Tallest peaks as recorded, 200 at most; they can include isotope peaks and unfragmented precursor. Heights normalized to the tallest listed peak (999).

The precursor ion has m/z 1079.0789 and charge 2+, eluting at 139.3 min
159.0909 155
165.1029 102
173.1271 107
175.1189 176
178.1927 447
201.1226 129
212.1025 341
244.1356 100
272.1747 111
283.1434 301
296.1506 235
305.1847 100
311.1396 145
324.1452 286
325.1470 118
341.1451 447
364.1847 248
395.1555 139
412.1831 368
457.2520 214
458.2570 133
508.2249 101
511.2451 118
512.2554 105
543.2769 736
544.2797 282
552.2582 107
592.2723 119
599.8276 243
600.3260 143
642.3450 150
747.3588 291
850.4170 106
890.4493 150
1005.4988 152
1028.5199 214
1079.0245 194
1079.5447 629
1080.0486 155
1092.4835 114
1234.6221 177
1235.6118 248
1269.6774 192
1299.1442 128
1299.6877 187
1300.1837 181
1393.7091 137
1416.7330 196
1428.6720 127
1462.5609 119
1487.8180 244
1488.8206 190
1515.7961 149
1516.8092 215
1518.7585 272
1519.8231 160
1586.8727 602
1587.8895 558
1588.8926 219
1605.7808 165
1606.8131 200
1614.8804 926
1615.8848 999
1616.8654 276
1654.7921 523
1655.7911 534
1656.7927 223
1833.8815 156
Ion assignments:
543.2769: y5
642.3450: y6 +V
244.1356: b2 +RS
747.3588: b7
1028.5199: b10 +PLA
599.8276: b12 2+ +LG
1269.6774: b13 +A
1416.7330: b14 +F
1515.7961: b15 +V
1614.8804: b16 +V
1487.8180: a15
1586.8727: a16
341.1451: int. PNE
412.1831: int. PNEA
544.2797: y5 iso1
600.3260: b12 2+ iso1
1488.8206: a15 iso1
1516.8092: b15 iso1
1587.8895: a16 iso1
1588.8926: a16 iso2
1615.8848: b16 iso1
Proposed peptide: RSSVSTEPLALGAFVVPNEAI, probable, 90%
Modifications: none | Formula: C96H157N25O31 | Theoretical neutral mass: 2156.1477 Da | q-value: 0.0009 | From protein: Nuclease EXOG, mitochondrial (EXOG, Q9Y2C4) | Specificity: one end was not made by the enzyme | Order not shown by the fragments: R1-S2, S3-E7, P8-A10, L11-G12, P17-I21

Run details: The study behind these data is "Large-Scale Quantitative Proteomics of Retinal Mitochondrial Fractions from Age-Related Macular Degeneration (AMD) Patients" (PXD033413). Source species: Homo sapiens. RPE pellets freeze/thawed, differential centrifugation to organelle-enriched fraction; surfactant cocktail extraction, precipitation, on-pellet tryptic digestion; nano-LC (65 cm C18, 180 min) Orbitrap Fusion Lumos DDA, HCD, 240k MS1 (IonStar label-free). Conditions of this sample: material: retinal pigment epithelium, organelle-enriched fraction; clinical group: early AMD (Minnesota Grading System stage 2). The digest was prepared with trypsin. The peptides were measured on Orbitrap Fusion Lumos.